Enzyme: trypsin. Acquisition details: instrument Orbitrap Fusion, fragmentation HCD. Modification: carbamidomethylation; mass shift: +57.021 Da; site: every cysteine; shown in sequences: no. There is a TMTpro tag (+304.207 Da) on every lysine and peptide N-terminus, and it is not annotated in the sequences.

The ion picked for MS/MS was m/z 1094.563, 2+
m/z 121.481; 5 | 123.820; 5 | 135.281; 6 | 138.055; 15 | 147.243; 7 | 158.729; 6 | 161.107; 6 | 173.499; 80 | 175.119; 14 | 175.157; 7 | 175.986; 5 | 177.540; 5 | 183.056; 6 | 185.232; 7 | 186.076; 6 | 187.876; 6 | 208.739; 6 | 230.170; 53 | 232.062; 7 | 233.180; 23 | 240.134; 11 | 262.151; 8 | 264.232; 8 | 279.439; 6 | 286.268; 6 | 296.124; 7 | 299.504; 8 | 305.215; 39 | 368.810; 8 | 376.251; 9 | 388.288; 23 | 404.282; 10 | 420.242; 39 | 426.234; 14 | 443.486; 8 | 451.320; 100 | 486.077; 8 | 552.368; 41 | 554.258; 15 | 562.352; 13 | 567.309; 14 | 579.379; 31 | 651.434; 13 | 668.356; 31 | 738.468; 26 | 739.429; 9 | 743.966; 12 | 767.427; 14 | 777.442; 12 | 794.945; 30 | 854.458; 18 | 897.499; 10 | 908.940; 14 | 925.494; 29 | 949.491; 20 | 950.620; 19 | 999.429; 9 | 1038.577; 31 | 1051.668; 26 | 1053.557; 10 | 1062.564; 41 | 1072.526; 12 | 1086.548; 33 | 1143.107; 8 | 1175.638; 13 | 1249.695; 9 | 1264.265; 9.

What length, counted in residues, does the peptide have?
Its length is 14 residues.

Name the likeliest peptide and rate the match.
DFTVSALHGDM(ox)DQK (99%)

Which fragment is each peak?
305.215 -> tag ion; 420.242 -> b1; 451.320 -> y1; 562.352 -> y2-NH3; 567.309 -> b2; 579.379 -> y2; 668.356 -> b3; 739.429 -> a4; 767.427 -> b4; 777.442 -> y4-CH4SO; 854.458 -> b5; 897.499 -> a6; 925.494 -> b6; 949.491 -> y6-CH4SO; 1038.577 -> b7; 1062.564 -> precursor-CH4SO^2; 1086.548 -> y7-CH4SO; 1175.638 -> b8

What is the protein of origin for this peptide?
Eukaryotic initiation factor 4A-II (Eif4a2, Q5RKI1), residues 297 to 310; the same sequence is also encoded elsewhere (other genes: 1).

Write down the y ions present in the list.
y1 and y2.

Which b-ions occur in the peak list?
b1, b2, b3, b4, b5, b6, b7 and b8.

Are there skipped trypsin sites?
No missed sites.